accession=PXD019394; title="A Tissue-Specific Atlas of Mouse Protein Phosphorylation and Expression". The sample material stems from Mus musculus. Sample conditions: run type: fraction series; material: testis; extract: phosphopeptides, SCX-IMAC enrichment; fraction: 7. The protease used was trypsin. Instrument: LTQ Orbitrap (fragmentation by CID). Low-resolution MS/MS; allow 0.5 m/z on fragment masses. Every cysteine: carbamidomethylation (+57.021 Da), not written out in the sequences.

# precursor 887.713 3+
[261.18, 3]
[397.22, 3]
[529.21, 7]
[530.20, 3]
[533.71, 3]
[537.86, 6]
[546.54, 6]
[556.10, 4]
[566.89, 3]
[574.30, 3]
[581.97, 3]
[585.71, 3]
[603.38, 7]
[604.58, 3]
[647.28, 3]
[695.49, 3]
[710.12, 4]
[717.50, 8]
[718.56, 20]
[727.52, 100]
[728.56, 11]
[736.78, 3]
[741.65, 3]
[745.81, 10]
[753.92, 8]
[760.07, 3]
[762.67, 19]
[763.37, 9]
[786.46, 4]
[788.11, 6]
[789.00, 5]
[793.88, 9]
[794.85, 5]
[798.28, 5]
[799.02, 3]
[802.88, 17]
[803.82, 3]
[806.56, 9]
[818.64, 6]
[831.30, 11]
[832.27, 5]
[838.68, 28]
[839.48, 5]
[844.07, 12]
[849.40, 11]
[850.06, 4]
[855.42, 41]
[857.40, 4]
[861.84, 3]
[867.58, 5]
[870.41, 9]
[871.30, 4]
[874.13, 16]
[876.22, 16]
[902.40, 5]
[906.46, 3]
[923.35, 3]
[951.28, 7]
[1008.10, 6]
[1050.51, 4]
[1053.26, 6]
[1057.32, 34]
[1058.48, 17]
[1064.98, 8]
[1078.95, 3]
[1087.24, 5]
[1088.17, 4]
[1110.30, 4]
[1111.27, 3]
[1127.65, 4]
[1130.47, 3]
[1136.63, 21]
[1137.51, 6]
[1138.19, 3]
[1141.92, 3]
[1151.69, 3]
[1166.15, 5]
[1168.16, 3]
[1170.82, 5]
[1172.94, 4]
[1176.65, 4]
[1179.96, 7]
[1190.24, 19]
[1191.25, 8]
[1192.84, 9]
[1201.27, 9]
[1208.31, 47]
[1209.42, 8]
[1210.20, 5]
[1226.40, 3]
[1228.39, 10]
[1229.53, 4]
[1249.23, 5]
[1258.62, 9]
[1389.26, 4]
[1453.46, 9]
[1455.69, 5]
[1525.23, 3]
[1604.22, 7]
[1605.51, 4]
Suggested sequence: S(+79.97)GHTALNCESAPQGNPELDNVENK - 70%; else SGHT(+79.97)ALNCESAPQGNPELDNVENK - 30%
The fragments leave the site open.
Protein: Partitioning defective 3 homolog B (Pard3b, Q9CSB4); Protein's organism: Mus musculus
What each peak is for the first candidate:
261.18 y2
647.28 b6
717.50 b13 2+
727.52 y13 2+
745.81 b14 2+
762.67 y14 2+
793.88 b15-H2O 2+
802.88 b15 2+
806.56 y15 2+
831.30 y7
832.27 y7 isotope
855.42 precursor-H3PO4 3+
923.35 b18-H3PO4 2+
1057.32 y9
1058.48 y9 isotope
1110.30 b11-H3PO4
1111.27 b11-H3PO4 isotope
1136.63 b21 2+
1190.24 b11-H2O
1191.25 b11-H2O isotope
1201.27 b22 2+
1208.31 b11
1209.42 b11 isotope
1228.39 y11
1229.53 y11 isotope
1453.46 y13